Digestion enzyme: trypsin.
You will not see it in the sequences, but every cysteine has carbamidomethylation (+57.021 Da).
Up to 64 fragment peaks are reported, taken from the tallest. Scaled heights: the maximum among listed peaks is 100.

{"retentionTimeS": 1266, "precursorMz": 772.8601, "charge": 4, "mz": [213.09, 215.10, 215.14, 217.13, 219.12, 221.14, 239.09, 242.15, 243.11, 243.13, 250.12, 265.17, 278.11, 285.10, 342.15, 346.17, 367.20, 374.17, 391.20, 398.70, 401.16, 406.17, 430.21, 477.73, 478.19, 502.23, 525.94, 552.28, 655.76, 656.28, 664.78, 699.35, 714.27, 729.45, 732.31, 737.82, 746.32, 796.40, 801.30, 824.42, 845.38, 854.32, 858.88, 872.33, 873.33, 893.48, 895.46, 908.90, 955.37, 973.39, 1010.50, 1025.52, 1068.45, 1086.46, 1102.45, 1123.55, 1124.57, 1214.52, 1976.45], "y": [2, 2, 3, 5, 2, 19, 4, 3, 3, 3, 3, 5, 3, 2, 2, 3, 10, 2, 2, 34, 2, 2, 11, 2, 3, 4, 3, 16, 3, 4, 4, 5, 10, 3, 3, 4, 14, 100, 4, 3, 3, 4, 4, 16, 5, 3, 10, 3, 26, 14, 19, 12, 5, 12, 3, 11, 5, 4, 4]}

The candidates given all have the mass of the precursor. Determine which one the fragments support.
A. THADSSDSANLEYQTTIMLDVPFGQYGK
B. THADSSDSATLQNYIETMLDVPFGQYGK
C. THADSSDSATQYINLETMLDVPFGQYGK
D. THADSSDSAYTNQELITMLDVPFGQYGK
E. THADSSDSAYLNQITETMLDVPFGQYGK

B: THADSSDSATLQNYIETMLDVPFGQYGK. Number of matched b and y ions: 11 for A, 16 for B, 13 for C, 11 for D and 11 for E.

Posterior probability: 0.99
Fragment annotation:
215.14 internal TL
242.15 internal LQ
243.11 internal QN
243.13 internal IE
250.12 internal NY-CO
278.11 internal NY
367.20 y3
391.20 internal NYI
398.70 y7++
401.16 b8++
406.17 internal QNY
430.21 internal PFGQ
478.19 b10-H2O++
552.28 y5
656.28 b13-NH3++
664.78 b13++
699.35 y6
714.27 b7
737.82 b14-NH3++
746.32 b14++
796.40 y7
801.30 b8
854.32 b9-H2O
858.88 b16-NH3++
872.33 b9
895.46 y8
908.90 b17-H2O++
955.37 b10-H2O
973.39 b10
1010.50 y9
1068.45 b11-H2O
1086.46 b11
1214.52 b12